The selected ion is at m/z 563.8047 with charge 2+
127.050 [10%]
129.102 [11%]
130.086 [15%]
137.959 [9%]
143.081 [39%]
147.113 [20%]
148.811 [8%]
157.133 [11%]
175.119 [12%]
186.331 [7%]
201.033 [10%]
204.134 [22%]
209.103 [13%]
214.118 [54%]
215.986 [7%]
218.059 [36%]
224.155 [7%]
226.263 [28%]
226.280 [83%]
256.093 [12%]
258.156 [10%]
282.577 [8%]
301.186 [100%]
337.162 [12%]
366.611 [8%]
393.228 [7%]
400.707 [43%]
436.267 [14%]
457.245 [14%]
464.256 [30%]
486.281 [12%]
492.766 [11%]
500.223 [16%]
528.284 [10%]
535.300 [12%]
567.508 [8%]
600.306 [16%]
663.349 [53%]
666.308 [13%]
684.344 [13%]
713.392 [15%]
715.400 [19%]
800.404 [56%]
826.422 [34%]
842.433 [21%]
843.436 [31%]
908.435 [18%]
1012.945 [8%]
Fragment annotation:
147.11  y1
204.13  y2
301.19  y3
800.40  y7
400.71  y7²⁺
457.25  y8²⁺
492.77  y9²⁺
528.28  y10²⁺
143.08  b2
214.12  b3
464.26  b5
535.30  b6
826.42  b8
129.10  y1-H2O
130.09  y1-NH3
436.27  a5
209.10  internal HA
337.16  internal HAQ
500.22  internal HAQY
Potential peptides:
* AAAIHAQYPGK, high, 99%
Precursor mass error: +1.6 ppm | Explained intensity: 51% | Bonds covered: 9 of 10 | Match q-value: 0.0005 | Measured neutral mass: 1125.595 Da | Peptide ends: one end was not made by the enzyme | Order not fixed by the main ion series: Q7-Y8

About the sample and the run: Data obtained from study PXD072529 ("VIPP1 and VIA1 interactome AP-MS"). Species in the dataset: Synechocystis sp. PCC 6803 and Chlamydomonas reinhardtii. Sample details: extract: co-immunoprecipitation eluate, in-gel trypsin digest. The proteins had been digested by trypsin. Which fragmentation method? HCD.